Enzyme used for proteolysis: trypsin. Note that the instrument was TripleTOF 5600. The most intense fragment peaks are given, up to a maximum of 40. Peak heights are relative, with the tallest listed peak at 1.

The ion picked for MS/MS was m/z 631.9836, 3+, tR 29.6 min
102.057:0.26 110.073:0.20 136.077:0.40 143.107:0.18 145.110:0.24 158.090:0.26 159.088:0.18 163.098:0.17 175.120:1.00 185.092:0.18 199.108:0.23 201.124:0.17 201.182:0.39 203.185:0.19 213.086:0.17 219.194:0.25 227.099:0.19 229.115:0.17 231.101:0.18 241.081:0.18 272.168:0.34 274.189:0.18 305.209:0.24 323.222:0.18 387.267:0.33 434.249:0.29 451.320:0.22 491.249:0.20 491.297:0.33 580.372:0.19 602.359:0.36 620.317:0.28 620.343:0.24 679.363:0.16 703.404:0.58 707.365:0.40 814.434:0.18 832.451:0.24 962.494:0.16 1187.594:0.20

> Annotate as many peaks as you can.
175.12 = y1, 274.19 = y2, 602.36 = y5, 703.40 = y6, 832.45 = y7, 1187.59 = y10, 491.30 = b1, 620.34 = b2, 707.37 = b3, 158.09 = y1-NH3, 814.43 = y7-H2O, 679.36 = a3, 102.06 = immonium E

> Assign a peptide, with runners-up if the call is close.
[iTRAQ8plex]-WESPEEETTQVVR
Match confidence: confident, 99%

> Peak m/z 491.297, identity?
The ion at m/z 491.297 is b1, corresponding to the first residue (W), charge 1+.

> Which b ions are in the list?
b1, b2 and b3.

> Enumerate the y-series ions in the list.
y1, y2, y5, y6, y7 and y10.